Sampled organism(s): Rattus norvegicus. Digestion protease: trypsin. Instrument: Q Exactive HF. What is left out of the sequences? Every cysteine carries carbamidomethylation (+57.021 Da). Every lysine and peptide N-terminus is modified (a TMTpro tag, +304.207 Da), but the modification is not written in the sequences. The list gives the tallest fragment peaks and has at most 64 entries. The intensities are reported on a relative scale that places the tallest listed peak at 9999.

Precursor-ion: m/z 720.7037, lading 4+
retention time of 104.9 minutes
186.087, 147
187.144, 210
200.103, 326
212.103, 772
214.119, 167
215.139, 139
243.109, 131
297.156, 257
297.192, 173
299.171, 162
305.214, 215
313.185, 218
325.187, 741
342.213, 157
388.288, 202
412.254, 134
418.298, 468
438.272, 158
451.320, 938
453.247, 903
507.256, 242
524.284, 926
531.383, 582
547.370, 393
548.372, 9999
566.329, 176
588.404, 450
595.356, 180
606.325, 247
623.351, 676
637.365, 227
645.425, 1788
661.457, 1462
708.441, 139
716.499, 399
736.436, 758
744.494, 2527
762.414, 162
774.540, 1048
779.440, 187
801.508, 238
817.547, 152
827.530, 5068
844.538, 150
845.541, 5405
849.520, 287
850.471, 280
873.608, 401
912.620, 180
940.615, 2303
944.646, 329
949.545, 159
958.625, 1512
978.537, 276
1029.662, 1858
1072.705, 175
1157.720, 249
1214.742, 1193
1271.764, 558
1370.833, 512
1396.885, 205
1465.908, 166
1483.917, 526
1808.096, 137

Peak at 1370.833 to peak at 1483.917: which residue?
gap=113.084; residue=leucine or isoleucine (L/I); residue mass=113.084

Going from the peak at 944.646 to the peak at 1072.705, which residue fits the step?
Here the gap is 128.059, a match for glutamine (Q) with its residue mass of 128.059.

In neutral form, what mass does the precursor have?
In daltons, 2878.786, from (m/z − 1.00728) × 4.

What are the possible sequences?
- LLGGVTIAQGGVLPNIQAVLLPK: 0.99

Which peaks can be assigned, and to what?
186.087: int(QG)
187.144: int(TI-CO)
200.103: int(AQ)
212.103: int(PN)
214.119: int(GGV)
215.139: int(TI)
243.109: int(QGG)
299.171: int(QAV)
305.214: whole tag
313.185: int(IAQ)
325.187: int(LPN)
412.254: int(IQAV)
418.298: b1
438.272: int(LPNI)
451.320: y1
453.247: int(PNIQ)
524.284: int(PNIQA)
531.383: b2
548.372: y2
588.404: b3
623.351: int(PNIQAV)
645.425: b4
661.457: y3
716.499: a5
744.494: b5
774.540: y4
817.547: a6
827.530: b6-H2O
845.541: b6
873.608: y5
940.615: b7-H2O
944.646: y6
958.625: b7
1029.662: b8
1072.705: y7
1157.720: b9
1214.742: b10
1271.764: b11
1370.833: b12
1396.885: y10
1465.908: b13-H2O
1483.917: b13
1808.096: b16

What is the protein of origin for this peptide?
Histone H2A (H2ax, A0ABK0LP96), residues 97 to 119; the same sequence is also encoded elsewhere (other genes: 1).

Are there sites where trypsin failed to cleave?
Count: 0.

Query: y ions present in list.
y1, y2, y3, y4, y5, y6, y7 and y10.